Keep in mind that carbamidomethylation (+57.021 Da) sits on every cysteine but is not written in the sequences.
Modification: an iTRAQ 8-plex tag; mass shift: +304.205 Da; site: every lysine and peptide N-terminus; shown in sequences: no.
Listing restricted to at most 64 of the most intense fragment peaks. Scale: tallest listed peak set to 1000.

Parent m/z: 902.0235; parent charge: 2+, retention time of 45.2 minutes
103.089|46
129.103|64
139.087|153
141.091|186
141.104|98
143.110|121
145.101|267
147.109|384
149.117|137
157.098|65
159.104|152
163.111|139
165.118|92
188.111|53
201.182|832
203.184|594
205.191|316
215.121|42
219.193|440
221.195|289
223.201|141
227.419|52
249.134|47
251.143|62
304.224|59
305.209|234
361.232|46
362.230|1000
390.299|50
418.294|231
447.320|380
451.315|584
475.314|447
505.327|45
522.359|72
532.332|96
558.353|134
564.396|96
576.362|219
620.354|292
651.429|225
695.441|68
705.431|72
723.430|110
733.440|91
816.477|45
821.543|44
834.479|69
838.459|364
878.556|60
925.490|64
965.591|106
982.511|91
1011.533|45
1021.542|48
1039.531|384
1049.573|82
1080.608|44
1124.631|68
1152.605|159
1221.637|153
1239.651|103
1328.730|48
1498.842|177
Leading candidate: GITFDSGGISIK
Conf.: 0.99
PTMs: only the fixed ones; Chemical formula: C67[13C]14H135N19[15N]2O24; Precursor error: -4.1 ppm; Measured neutral mass: 1802.032 Da; Residues the ladder does not order: none
Peak assignments: 305.209 is cleaved tag, 362.230 is b1, 447.320 is a2, 451.315 is y1, 475.314 is b2, 558.353 is b3-H2O, 564.396 is y2, 576.362 is b3, 651.429 is y3, 705.431 is b4-H2O, 723.430 is b4, 821.543 is y5, 838.459 is b5, 878.556 is y6, 925.490 is b6, 965.591 is y7, 982.511 is b7, 1011.533 is a8, 1039.531 is b8, 1080.608 is y8, 1152.605 is b9, 1221.637 is b10-H2O, 1239.651 is b10, 1328.730 is y10
Probable second peptide in the scan: ISDLTTNLAEEEEKAK (3+), giving 505.327 is b2, 620.354 is b3, 733.440 is b4, 834.479 is b5, 1049.573 is b7

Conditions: Origin (species): Capra hircus. Recorded for this sample: strain: Anhui white goat; material: ovary; itraq mix: prepubertal and pubertal ovaries. Proteins were proteolysed with trypsin. These spectra were measured on Q Exactive HF.